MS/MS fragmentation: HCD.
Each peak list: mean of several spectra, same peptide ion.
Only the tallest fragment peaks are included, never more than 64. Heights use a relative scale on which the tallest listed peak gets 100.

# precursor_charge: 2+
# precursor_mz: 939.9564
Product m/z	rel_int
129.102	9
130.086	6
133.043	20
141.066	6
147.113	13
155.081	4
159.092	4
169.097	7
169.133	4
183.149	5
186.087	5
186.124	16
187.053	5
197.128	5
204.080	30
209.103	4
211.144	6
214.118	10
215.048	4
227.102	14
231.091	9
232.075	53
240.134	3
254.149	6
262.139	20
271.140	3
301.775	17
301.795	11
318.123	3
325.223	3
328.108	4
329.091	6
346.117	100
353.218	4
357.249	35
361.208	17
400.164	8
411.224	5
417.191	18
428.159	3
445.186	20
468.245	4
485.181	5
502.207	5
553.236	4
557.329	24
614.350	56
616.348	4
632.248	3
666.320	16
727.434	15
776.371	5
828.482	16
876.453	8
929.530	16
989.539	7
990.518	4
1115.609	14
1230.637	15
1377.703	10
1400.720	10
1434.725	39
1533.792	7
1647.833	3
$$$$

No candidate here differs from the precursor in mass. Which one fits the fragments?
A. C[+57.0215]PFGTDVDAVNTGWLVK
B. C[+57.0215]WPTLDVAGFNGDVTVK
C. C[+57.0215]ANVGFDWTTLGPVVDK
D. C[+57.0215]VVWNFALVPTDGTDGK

C: C[+57.0215]ANVGFDWTTLGPVVDK. Ion types: b and y; matched: 1 for A, 1 for B, 18 for C and 2 for D.

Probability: 99%
Fragment matches: 147.11 = y1+ +K; 262.14 = y2+ +D; 361.21 = y3+ +V; 557.33 = y5+ +PV; 614.35 = y6+ +G; 727.43 = y7+ +L; 828.48 = y8+ +T; 929.53 = y9+ +T; 1115.61 = y10+ +W; 1230.64 = y11+ +D; 1377.70 = y12+ +F; 1434.73 = y13+ +G; 1533.79 = y14+ +V; 1647.83 = y15+ +N; 232.08 = b2+ +C[+57.0215]A; 346.12 = b3+ +N; 445.19 = b4+ +V; 502.21 = b5+ +G; 129.10 = y1-H2O+; 130.09 = y1-NH3+; 328.11 = b3-H2O+; 329.09 = b3-NH3+; 428.16 = b4-NH3+; 485.18 = b5-NH3+; 632.25 = b6-NH3+; 133.04 = a1+; 204.08 = a2+; 318.12 = a3+; 417.19 = a4+; 155.08 = int(GP); 169.13 = int(PV-CO); 186.09 = int(AN); 186.12 = int(NV-CO); 197.13 = int(PV); 214.12 = int(NV); 254.15 = int(GPV); 271.14 = int(NVG); 353.22 = int(GPVV); 411.22 = int(PVVD); 159.09 = imm W